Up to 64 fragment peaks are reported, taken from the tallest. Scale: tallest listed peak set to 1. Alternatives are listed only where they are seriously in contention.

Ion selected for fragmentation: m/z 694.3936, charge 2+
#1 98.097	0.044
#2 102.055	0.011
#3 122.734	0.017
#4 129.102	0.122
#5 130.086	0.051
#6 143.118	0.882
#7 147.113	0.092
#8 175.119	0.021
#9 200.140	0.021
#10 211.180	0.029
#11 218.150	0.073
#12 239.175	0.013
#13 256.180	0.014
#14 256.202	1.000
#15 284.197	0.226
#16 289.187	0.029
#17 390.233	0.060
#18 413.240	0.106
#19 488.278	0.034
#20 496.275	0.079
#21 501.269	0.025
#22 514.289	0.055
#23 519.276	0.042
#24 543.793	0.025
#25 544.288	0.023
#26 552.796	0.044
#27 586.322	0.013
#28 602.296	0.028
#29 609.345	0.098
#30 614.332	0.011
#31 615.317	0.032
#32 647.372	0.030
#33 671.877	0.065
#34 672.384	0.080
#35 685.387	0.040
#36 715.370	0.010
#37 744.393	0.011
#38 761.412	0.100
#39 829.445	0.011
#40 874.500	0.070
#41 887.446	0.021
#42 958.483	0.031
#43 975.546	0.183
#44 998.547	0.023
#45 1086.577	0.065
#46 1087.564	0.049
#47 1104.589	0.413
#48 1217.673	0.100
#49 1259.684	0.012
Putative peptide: [Carbamidomethyl]-LLETINKETAAK 75%
Assignments:
a2: 256.202
a1: 143.118
y10: 1104.589
b2: 284.197
y9: 975.546
y1-H2O: 129.102
b3: 413.240
y11: 1217.673
y7: 761.412
y11++: 609.345
y1: 147.113
b4-H2O: 496.275
y2: 218.150
y8: 874.500
y10-H2O: 1086.577
y4: 390.233
b4: 514.289
y1-NH3: 130.086
y10-NH3: 1087.564
y10++: 552.796
y5: 519.276
parent-H2O++: 685.387
y9++: 488.278
y6: 647.372
y3: 289.187
y10-H2O++: 543.793
y5-H2O: 501.269
y10-NH3++: 544.288
b8: 998.547
y2-H2O: 200.140
y7-NH3: 744.393
Imm-E: 102.055

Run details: Sample organism: Nematostella vectensis. Digest: trypsin. Spectra from Q Exactive, fragmentation method HCD.